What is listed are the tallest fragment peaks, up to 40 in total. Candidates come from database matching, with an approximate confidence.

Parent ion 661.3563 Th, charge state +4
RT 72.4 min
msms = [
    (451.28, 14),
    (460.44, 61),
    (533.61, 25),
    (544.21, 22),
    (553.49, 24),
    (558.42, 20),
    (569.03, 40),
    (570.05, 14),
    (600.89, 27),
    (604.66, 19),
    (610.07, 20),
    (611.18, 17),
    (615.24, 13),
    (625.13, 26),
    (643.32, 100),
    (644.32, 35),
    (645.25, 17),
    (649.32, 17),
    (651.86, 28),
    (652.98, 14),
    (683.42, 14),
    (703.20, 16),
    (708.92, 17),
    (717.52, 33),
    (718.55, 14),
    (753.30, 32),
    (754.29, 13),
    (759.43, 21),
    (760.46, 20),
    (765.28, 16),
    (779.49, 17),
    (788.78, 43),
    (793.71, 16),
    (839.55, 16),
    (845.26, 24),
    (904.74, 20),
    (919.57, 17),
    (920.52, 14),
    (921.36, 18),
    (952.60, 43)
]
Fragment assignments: {"y6": 765.28, "y8 +PG": 919.57, "y8(2+)": 460.44, "y10(2+) +GE": 553.49, "y13(2+) +QSI": 717.52, "y14(2+) +A": 753.30, "y15(2+) +A": 788.78, "y16(2+) +I": 845.26, "b7": 683.42, "b9 +VG": 839.55, "b10 +I": 952.60, "b12(2+) +IA": 569.03, "b13(2+) +A": 604.66}
Best candidate: LAQIGEAVGIIAAQSIGEPGTQLTM(ox)R selected as M+2
Reliability: good
Mods: oxidation on M25 | Formula: C113H194N32O38S | Intensity explained: 39% | Precursor neutral mass: 2641.396 Da (M+2 peak)

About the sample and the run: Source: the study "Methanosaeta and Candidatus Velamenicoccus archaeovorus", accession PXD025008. Recorded for this sample: run type: fraction series; organism: Methanosaeta and Candidatus Velamenicoccus archaeovorus (enrichment culture); material: cells; medium: methanogenic medium with limonene as carbon source; fraction: gel slice 02. Protease used: trypsin. For these measurements the instrument was LTQ Orbitrap Velos and fragmentation was done by CID. Fragment tolerance: 0.5 m/z.